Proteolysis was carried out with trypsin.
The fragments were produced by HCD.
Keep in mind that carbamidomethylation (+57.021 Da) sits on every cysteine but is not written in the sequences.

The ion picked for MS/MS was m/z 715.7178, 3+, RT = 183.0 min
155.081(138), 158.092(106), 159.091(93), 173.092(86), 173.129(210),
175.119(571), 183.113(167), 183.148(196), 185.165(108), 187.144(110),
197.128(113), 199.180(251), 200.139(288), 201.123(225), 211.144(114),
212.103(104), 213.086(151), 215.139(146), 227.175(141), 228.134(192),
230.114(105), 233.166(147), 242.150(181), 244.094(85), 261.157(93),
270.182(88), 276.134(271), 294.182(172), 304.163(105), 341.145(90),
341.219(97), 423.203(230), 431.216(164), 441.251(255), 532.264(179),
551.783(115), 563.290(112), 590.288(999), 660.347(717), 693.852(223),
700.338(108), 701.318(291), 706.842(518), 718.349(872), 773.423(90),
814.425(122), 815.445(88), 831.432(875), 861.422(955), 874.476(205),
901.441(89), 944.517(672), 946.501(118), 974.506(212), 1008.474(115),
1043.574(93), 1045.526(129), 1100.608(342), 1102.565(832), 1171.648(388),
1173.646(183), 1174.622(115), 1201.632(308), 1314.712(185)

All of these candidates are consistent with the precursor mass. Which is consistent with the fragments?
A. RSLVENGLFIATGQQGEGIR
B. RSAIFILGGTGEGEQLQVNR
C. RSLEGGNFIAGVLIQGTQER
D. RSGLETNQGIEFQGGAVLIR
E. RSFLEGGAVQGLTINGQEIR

C, i.e. RSLEGGNFIAGVLIQGTQER.

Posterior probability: 99%
Fragment annotation:
  590.288 y5
  861.422 b8
  831.432 y7
  718.349 y6
  1102.565 b11
  944.517 y8
  175.119 y1
  1171.648 y11
  1100.608 y10
  1201.632 b12
  701.318 y6-NH3
  199.180 int LI-CO
  201.123 int SL
  974.506 b9
  173.129 int SL-CO
  228.134 int AGV
  1314.712 b13
  242.150 int IQ
  183.113 int SL-H2O
  431.216 b8²⁺
  227.175 int LI
  551.783 b11²⁺
  700.338 y6-H2O
  158.092 y1-NH3
  304.163 y2
  230.114 int TQ
  212.103 int TQ-H2O
  341.219 int IAGV
  773.423 y14²⁺
  270.182 int GVL
  244.094 int EGG